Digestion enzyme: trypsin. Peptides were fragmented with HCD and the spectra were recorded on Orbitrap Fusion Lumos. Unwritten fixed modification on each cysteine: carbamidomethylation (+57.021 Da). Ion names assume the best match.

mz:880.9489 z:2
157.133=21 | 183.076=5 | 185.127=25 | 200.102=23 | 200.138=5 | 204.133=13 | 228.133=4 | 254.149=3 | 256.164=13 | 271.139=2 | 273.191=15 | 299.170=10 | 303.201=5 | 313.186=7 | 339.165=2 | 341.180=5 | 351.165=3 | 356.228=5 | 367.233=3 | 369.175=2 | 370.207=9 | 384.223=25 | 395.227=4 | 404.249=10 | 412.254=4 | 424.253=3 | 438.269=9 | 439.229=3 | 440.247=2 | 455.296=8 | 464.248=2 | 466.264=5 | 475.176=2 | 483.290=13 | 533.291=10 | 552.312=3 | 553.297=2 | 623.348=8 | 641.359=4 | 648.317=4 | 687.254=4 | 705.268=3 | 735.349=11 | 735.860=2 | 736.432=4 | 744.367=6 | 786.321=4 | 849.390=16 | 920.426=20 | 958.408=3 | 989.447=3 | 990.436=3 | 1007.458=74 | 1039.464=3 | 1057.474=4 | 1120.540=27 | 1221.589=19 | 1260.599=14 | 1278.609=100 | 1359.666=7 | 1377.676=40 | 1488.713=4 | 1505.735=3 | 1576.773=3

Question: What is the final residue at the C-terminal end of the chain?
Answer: Lysine, symbol K.

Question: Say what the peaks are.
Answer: {"y2 +GK": 204.133, "y3 +V": 303.201, "y4 +T": 404.249, "y5 +E": 533.291, "y6 +D": 648.317, "y7 +S": 735.349, "y8 +N": 849.390, "y9 +A": 920.426, "y10 +S": 1007.458, "y11 +I": 1120.540, "y12 +T": 1221.589, "y13 +G": 1278.609, "y14 +V": 1377.676, "y15 +Q": 1505.735, "y16 +A": 1576.773, "b2 +AI": 185.127, "b3 +A": 256.164, "b4 +Q": 384.223, "b5 +V": 483.290, "b7 +GT": 641.359, "y10-H2O": 989.447, "y10-NH3": 990.436, "y13-H2O": 1260.599, "y14-H2O": 1359.666, "y15-NH3": 1488.713, "y15-H2O(2+)": 744.367, "b5-NH3": 466.264, "b7-H2O": 623.348, "b8-H2O": 736.432, "a2": 157.133, "a4": 356.228, "a5": 455.296, "internal AQ": 200.102, "internal QV-CO": 200.138, "internal QV": 228.133, "internal AQV": 299.170, "internal IAQ": 313.186, "internal IAQV": 412.254}

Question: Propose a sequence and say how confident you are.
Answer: AIAQVGTISANSDETVGK
Chance of being right: 99%
Runners-up: none found

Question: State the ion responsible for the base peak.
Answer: The ion y13 accounts for m/z 1278.609: the last 13 residues (GTISANSDETVGK), charge 1+.

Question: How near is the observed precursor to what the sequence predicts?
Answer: By calculation the m/z is 880.9549, which means an error of -6.8 ppm.